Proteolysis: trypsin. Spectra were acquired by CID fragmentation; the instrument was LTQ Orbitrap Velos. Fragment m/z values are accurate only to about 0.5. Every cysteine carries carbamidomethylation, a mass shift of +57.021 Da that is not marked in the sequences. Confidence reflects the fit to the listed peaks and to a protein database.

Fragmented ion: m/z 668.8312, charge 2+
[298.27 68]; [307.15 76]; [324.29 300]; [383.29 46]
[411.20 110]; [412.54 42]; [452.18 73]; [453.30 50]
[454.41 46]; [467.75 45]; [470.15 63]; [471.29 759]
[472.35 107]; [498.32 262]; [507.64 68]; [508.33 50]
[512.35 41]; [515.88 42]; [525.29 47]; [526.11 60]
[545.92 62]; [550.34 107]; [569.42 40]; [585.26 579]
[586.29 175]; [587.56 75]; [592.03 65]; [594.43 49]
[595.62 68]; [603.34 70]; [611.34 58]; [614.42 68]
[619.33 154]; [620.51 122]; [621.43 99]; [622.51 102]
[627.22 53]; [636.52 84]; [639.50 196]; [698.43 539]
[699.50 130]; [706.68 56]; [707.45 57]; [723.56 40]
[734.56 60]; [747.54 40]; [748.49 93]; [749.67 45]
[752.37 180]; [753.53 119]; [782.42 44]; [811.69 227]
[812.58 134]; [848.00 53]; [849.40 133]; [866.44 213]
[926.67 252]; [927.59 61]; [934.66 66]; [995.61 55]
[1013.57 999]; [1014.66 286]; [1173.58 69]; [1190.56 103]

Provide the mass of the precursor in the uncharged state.
Mass (neutral) 1335.648 Da, computed as (m/z − 1.00728) × 2.

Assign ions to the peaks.
471.29 [y4], 585.26 [y5 +N], 698.43 [y6 +L], 811.69 [y7 +L], 926.67 [y8 +D], 1013.57 [y9 +S], 324.29 [b2 +YC], 411.20 [b3 +S], 526.11 [b4 +D], 752.37 [b6 +LL], 866.44 [b7 +N], 1190.56 [b10 +PNL], 995.61 [y9-H2O], 307.15 [b2-NH3], 508.33 [b4-H2O], 849.40 [b7-NH3], 383.29 [a3], 611.34 [a5], 498.32 [y9-H2O 2+ or a4], 472.35 [y4 isotope], 586.29 [y5 isotope], 699.50 [y6 isotope], 812.58 [y7 isotope], 927.59 [y8 isotope], 1014.66 [y9 isotope]

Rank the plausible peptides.
YCSDLLNPNLK
Reliability: 0.99

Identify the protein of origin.
Sperm acrosome membrane-associated protein 3 (A0A8D0SHU0), residues 129 to 139 (not unique: other genes encoding it, 4).

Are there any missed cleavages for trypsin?
No site was missed.